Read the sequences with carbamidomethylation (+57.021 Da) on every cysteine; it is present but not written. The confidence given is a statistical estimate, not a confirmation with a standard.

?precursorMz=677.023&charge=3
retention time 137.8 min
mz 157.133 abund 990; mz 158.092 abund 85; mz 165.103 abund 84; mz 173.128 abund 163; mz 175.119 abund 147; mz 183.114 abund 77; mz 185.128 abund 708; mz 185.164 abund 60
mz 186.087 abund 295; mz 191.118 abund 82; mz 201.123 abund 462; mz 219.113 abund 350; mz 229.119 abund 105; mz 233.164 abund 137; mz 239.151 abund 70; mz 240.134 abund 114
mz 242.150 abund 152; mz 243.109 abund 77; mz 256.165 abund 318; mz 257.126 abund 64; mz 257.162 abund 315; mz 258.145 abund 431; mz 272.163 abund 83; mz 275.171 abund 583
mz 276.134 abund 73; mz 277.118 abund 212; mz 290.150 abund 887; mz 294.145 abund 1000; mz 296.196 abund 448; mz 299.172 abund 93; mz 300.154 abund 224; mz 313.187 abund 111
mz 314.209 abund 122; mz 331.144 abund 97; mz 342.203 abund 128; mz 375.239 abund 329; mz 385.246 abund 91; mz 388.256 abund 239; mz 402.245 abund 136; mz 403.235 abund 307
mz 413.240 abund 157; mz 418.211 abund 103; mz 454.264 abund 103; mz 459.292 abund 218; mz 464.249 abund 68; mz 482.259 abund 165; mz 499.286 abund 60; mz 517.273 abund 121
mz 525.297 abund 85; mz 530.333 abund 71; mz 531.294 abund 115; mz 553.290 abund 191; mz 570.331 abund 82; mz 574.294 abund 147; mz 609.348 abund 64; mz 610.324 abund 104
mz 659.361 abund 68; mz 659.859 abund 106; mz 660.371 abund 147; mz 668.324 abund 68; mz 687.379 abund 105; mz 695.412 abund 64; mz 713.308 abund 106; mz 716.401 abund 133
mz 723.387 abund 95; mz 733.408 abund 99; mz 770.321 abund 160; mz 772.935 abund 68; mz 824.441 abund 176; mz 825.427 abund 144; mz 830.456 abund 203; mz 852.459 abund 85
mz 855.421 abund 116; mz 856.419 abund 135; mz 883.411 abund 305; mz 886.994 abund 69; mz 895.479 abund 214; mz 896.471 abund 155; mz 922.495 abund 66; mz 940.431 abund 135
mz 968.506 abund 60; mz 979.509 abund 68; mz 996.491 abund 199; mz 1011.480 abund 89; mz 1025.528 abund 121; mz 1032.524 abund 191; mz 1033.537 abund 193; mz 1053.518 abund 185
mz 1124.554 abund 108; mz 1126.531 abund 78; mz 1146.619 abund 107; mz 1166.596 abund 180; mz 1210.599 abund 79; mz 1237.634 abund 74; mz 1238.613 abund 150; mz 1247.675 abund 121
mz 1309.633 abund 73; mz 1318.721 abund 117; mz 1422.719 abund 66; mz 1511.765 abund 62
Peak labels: y1 +R = 175.119; y2 +D = 290.150; y4 +AG = 418.211; y9 = 825.427; y20 2+ = 979.509; b2 +AL = 185.128; b3 +A = 256.165; b4 +F = 403.235; b9 2+ = 482.259; b11 2+ +AA = 553.290; y1-NH3 = 158.092; a2 = 157.133; a4 = 375.239; internal-APA = 240.134; internal-AAV = 242.150; internal-AFG = 276.134; internal-AAAV = 313.187
Best candidate: ALAFGRQ[+0.9840]FAAAVAPAPAAGDR [about even, 60%] or ALAFGR[+0.9840]QFAAAVAPAPAAGDR [less likely, 30%]
The doubt is over which residue is modified.
Species: Cupriavidus metallidurans

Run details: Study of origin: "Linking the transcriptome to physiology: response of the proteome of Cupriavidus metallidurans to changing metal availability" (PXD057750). The sample analysed here came from Cupriavidus metallidurans CH34. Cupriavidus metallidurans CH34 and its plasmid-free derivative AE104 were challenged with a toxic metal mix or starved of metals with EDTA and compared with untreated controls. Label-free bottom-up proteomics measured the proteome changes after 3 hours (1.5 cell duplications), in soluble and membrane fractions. Sample details: medium: Tris-buffered mineral salt medium with sodium gluconate. Cleavage enzyme: trypsin. Acquisition: HCD on Orbitrap Exploris 480.